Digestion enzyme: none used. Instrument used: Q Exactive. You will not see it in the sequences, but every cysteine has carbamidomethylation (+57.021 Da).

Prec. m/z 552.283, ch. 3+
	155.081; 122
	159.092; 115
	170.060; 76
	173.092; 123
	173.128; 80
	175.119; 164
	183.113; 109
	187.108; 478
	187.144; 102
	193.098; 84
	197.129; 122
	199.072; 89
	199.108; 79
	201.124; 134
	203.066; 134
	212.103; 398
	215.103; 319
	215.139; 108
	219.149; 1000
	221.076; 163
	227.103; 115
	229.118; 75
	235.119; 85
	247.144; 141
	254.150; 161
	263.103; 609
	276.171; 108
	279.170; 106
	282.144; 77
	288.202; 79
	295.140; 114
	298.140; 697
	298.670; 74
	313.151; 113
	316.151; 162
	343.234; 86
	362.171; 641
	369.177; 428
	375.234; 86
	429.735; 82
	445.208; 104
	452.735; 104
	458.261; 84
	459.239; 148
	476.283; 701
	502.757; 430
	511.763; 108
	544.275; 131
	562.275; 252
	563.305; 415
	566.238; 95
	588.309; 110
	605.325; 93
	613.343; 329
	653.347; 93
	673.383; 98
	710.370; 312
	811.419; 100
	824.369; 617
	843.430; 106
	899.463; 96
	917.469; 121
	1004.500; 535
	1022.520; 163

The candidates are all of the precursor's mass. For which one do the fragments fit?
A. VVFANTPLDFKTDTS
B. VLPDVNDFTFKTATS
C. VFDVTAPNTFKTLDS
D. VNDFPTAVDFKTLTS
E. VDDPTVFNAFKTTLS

Chosen: C (VFDVTAPNTFKTLDS).

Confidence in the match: 0.99
Fragment annotation:
mz,ion
221.076,y2 +DS
563.305,y5 +KTL
710.370,y6 +F
811.419,y7 +T
1022.520,y9 +PN
511.763,y9++
247.144,b2 +VF
362.171,b3 +D
203.066,y2-H2O
316.151,y3-H2O
1004.500,y9-H2O
502.757,y9-H2O++
544.275,b5-H2O
219.149,a2
295.140,int(PNT-H2O)
313.151,int(PNT)
343.234,int(KTL)
458.261,int(KTLD)